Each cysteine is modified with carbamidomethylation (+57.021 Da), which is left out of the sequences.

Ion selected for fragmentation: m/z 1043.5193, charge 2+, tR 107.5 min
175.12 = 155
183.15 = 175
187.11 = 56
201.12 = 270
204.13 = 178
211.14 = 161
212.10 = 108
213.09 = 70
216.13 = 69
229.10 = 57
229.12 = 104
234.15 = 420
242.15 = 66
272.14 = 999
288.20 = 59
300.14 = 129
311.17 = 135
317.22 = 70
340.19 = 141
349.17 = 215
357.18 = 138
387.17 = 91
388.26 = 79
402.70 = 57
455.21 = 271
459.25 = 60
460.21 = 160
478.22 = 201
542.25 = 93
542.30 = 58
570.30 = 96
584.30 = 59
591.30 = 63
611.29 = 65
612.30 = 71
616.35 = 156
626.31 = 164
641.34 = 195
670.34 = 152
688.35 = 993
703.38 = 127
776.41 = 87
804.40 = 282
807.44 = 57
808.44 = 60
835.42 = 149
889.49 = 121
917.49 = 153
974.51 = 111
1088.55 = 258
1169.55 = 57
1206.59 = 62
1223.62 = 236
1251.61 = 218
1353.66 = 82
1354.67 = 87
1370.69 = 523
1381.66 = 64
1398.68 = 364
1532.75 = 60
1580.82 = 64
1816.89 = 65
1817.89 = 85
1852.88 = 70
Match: RDGGAIAYLGNYFPLEDSK - high
Modified residues: none
Theoretical neutral mass: 2085.0167 Da
Mass error: +3.5 ppm
Bonds covered: 13 of 18
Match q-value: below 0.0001
From protein: Small ribosomal subunit protein bS16 (rpsP, Q8RDV8)
Taxon: Fusobacterium nucleatum
Precursor neutral mass: 2085.024 Da
Ions assigned: y2 234.15, y3 349.17, y4 478.22, y5 591.30, y6 688.35, y7 835.42, y10 1169.55, b2 272.14, b6 570.30, b7 641.34, b8 804.40, b9 917.49, b9++ 459.25, b10 974.51, b11 1088.55, b12 1251.61, b12++ 626.31, b13 1398.68, b17 1852.88, y2-H2O 216.13, y4-H2O 460.21, y6-H2O 670.34, b13-NH3 1381.66, a6 542.30, a8 776.41, a9 889.49, a12 1223.62, a13 1370.69, int. PL-CO 183.15, int. PL 211.14, int. GAI 242.15, int. PLE 340.19, int. PLED 455.21, int. PLEDS 542.25

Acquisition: Organism(s): Fusobacterium nucleatum subsp. nucleatum ATCC 23726. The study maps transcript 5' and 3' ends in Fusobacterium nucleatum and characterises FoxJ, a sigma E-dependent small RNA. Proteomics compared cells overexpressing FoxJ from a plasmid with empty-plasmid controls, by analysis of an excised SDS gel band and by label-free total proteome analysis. Conditions of this sample: strain: ATCC 23726; material: cells; genome: NZ_CP028109.1. Peptides were generated by digestion with trypsin. MS/MS on Orbitrap Fusion, fragmentation by HCD.